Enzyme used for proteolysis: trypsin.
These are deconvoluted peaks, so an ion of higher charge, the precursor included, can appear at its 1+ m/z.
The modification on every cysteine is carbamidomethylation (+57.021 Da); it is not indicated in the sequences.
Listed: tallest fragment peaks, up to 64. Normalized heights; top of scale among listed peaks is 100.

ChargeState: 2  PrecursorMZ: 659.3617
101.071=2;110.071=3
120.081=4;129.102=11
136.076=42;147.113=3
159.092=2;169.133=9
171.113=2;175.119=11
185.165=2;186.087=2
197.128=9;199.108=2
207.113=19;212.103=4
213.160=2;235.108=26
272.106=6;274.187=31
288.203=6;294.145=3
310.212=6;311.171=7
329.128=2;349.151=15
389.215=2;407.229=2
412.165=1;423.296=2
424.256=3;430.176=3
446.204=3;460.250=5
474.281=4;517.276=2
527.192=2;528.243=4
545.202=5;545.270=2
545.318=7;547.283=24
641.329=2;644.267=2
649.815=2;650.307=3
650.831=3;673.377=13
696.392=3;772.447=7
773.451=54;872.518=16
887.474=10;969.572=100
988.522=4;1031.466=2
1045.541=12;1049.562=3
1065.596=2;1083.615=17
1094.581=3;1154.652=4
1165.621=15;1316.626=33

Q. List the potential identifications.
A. YANPVLLSADVR
Probability: 0.99

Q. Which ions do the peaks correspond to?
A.
immonium Y 136.08
internal PV-CO 169.13
y_1 175.12
internal VL-CO 185.17
internal AN 186.09
internal PV 197.13
a_2 207.11
internal NP 212.10
internal VL 213.16
b_2 235.11
y_2 274.19
internal PVL 310.21
internal NPV 311.17
b_3 349.15
y_3 389.22
internal PVLL 423.30
internal NPVL 424.26
b_4 446.20
y_4 460.25
a_5 517.28
b_5-NH3 528.24
b_5 545.27
y_5 547.28
b_6-NH3 641.33
y_7 773.45
y_8 872.52
y_9 969.57
y_10-H2O 1065.60
y_10 1083.62
y_11 1154.65

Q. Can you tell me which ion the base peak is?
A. m/z 969.572 is labelled y_9, which refers to the last 9 residues (PVLLSADVR), charge 1+.

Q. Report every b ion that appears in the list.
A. b2, b3, b4 and b5.

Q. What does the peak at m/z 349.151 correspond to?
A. m/z 349.151 corresponds to b_3, i.e. the first 3 residues (YAN), charge 1+.

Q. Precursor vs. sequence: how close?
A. Using the theoretical m/z of 659.3617, one obtains an error of 0.0 ppm.